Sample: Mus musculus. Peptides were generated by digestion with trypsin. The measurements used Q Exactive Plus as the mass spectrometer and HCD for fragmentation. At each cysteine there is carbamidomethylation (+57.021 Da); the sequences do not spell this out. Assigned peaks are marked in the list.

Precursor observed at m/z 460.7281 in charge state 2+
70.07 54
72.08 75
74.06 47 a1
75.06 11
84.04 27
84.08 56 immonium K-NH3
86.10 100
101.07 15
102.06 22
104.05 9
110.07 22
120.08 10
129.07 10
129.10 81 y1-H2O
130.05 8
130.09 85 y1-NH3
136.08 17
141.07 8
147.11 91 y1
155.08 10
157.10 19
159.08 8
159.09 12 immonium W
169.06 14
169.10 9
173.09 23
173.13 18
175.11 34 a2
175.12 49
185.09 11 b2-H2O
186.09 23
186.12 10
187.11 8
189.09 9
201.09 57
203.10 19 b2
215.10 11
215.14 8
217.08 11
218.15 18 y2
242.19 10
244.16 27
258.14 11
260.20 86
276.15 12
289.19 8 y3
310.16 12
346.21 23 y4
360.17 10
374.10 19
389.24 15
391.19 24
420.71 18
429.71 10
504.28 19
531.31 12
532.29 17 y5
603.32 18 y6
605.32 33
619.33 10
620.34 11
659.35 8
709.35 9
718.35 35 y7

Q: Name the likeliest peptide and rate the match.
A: TTDAWGAAK (prob. 99%)

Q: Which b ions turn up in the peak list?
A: b2.

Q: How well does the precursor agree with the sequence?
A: Theoretical m/z = 460.7272, thus error = +1.8 ppm.

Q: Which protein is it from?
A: Epsin-2 (Epn2, Q8CHU3), residues 385 to 393.